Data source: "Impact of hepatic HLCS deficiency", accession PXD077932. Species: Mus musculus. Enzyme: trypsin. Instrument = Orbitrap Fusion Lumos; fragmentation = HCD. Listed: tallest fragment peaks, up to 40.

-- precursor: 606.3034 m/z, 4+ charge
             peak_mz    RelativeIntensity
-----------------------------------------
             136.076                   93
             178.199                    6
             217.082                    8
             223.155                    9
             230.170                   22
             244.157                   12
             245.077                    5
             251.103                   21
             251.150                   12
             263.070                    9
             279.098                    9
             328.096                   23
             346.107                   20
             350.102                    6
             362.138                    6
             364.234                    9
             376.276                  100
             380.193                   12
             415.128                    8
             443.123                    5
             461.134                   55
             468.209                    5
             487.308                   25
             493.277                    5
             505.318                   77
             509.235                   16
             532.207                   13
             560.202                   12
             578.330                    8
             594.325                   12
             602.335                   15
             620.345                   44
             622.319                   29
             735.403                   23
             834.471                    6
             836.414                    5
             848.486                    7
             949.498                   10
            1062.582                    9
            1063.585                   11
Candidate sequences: {"ESM[+15.9949]DVLEELHILVDYDEK[+229.1629]": "possible"}
Precursor neutral mass: 2421.184 Da
Peak identities: {"136.076": "Y immonium", "217.082": "b2", "223.155": "int(LH-CO)", "230.170": "intact tag", "244.157": "y2-H2O++", "245.077": "int(DE)", "251.103": "int(DY-CO)", "251.150": "int(LH)", "263.070": "int(M[+15.9949]D)", "279.098": "int(DY)", "346.107": "b3-H2O", "350.102": "int(SM[+15.9949]D)", "362.138": "int(M[+15.9949]DV)", "364.234": "int(LHI)", "376.276": "y1", "380.193": "int(ELH)", "461.134": "b4-H2O", "487.308": "y2-H2O", "493.277": "int(ELHI)", "505.318": "y2", "509.235": "int(EELH)", "560.202": "b5-H2O", "602.335": "y3-H2O", "620.345": "y3"}